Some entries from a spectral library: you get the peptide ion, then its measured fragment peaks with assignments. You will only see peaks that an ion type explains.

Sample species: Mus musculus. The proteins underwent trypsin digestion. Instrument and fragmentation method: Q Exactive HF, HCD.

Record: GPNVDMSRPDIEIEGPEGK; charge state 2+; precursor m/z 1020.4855
[129.102, 55] y1-H2O+
[130.086, 11] y1-NH3+
[147.112, 42] y1+
[155.080, 32] b2+
[186.123, 9] y2-H2O+
[204.133, 62] y2+
[212.103, 10] internal PN
[227.101, 14] internal PE
[269.123, 13] b3+
[284.123, 16] internal EGP
[412.223, 10] y4-H2O+
[430.227, 42] y4+
[469.240, 10] y5-H2O+
[487.251, 100] y5+
[598.280, 11] y6-H2O+
[616.290, 46] y6+
[779.378, 12] y14++
[857.393, 30] b8+
[971.491, 17] y9+
[1069.457, 47] b10+
[1183.583, 17] y11+
[1311.575, 35] b12+
[1424.678, 19] b13+
[1553.736, 62] b14+
[1610.725, 43] b15+
[1836.840, 13] b17+
Reliability: almost certain

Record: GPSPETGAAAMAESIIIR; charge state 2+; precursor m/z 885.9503
[127.086, 40] a2+
[155.081, 40] b2+
[157.096, 8] internal PS-CO
[158.091, 3] y1-NH3+
[167.081, 7] internal PS-H2O
[175.118, 44] y1+
[183.112, 4] internal SI-H2O
[185.092, 15] internal PS
[199.107, 36] internal PE-CO
[201.122, 4] internal SI
[212.102, 4] internal TGA-H2O
[224.102, 13] b3-H2O+
[227.102, 68] internal PE
[230.113, 4] internal TGA
[242.112, 27] b3+
[288.202, 14] y2+
[301.149, 3] internal TGAA
[310.137, 21] internal PET-H2O
[328.148, 37] internal PET
[339.166, 9] b4+
[385.169, 14] internal PETG
[401.285, 19] y3+
[411.188, 10] internal PSPE
[440.210, 9] a5+
[450.197, 8] b5-H2O+
[456.206, 19] internal PETGA
[468.204, 15] b5+
[514.368, 7] y4+
[527.242, 18] internal PETGAA
[551.246, 14] b6-H2O+
[569.255, 10] b6+
[598.278, 15] a7+
[601.402, 26] y5+
[608.267, 3] b7-H2O+
[626.271, 3] b7+
[679.303, 8] b8-H2O+
[697.310, 8] b8+
[730.442, 16] y6+
[750.337, 4] b9-H2O+
[765.399, 38] y15++
[768.348, 8] b9+
[799.911, 4] y16-H2O++
[801.479, 47] y7+
[932.520, 70] y8+
[1003.556, 93] y9+
[1074.594, 100] y10+
[1145.628, 35] y11+
[1202.648, 96] y12+
[1303.698, 91] y13+
[1414.731, 3] y14-H2O+
[1432.750, 27] y14+
[1529.789, 35] y15+
[1616.818, 28] y16+
Reliability: almost certain

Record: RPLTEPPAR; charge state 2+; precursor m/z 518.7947
[129.113, 6] a1+
[157.108, 21] y1-H2O+
[158.091, 30] y1-NH3+
[175.118, 100] y1+
[229.128, 11] y2-NH3+
[423.232, 11] y4-NH3+
[440.258, 52] y4+
[510.285, 37] precursor-NH3++
[597.330, 36] b5+
[670.349, 5] y6+
[783.426, 5] y7+
[834.474, 10] a8+
[862.471, 5] b8+
[880.478, 30] y8+
Reliability: almost certain

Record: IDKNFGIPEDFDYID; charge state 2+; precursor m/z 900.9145
[120.080, 43] F immonium
[136.075, 86] Y immonium
[201.122, 6] a2+
[229.118, 5] b2+
[247.125, 12] y2+
[318.180, 9] internal FGI
[319.138, 20] internal NFG
[340.185, 4] b3-NH3+
[342.128, 53] internal PED
[357.210, 5] b3+
[378.127, 17] internal DFD
[426.163, 6] internal FDY
[432.221, 15] internal NFGI
[471.252, 17] b4+
[604.221, 100] internal PEDFD
[618.320, 6] b5+
[657.325, 4] b6-H2O+
[658.314, 15] b6-NH3+
[675.338, 27] b6+
[760.427, 14] a7+
[767.283, 40] internal PEDFDY
[770.411, 5] b7-H2O+
[788.425, 52] b7+
[1013.401, 17] y8+
[1391.646, 18] b12+
[1554.699, 4] b13+
Reliability: almost certain

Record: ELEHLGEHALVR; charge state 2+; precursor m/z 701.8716
[158.091, 5] y1-NH3+
[175.118, 49] y1+
[215.138, 31] a2+
[225.121, 4] b2-H2O+
[243.133, 12] b2+
[274.188, 5] y2+
[300.154, 12] internal LGE
[387.270, 4] y3+
[458.306, 10] y4+
[481.239, 10] a4+
[491.223, 23] b4-H2O+
[509.236, 23] b4+
[516.291, 29] y9++
[571.807, 5] y10-H2O++
[594.319, 11] a5+
[595.365, 20] y5+
[622.320, 12] b5+
[692.865, 26] precursor-H2O++
[724.409, 5] y6+
[781.427, 100] y7+
[790.374, 4] b7-H2O+
[808.381, 4] b7+
[894.509, 51] y8+
[1031.568, 18] y9+
[1160.617, 4] y10+
Reliability: almost certain